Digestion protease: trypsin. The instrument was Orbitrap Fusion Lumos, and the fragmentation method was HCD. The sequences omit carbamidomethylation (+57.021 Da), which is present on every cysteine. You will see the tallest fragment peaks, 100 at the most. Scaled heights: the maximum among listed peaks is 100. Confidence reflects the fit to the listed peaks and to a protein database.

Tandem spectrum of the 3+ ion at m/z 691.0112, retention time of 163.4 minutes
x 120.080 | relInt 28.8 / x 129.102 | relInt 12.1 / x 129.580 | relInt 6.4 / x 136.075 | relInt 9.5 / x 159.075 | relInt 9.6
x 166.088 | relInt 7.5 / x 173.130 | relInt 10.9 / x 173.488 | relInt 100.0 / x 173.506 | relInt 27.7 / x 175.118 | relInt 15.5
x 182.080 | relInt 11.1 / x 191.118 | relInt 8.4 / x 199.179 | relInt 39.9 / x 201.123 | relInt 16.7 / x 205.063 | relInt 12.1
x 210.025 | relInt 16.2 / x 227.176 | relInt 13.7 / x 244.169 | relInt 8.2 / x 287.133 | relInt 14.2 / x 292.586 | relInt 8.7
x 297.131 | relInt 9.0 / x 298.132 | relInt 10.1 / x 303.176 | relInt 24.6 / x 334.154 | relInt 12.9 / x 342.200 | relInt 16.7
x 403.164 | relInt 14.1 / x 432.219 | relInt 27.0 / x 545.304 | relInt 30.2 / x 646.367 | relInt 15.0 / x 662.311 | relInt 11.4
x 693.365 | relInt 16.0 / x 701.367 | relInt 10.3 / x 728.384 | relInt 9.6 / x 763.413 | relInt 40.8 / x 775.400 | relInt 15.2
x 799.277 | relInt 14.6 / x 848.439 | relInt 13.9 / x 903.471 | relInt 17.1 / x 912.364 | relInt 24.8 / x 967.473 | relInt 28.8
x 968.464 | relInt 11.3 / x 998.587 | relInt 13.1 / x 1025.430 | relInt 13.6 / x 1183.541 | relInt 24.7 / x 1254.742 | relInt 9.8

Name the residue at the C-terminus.
The residue is arginine (R).

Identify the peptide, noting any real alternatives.
LIDFSAQISEGM[Oxidation]AFIEQR
Match confidence: 99%

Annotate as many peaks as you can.
120.080 (imm(F)), 175.118 (y1), 199.179 (a2), 227.176 (b2), 287.133 (int(SAQ)), 303.176 (y2), 342.200 (b3), 432.219 (y3), 545.304 (y4), 763.413 (y6), 775.400 (b7), 903.471 (y8-64), 967.473 (y8), 1183.541 (y10)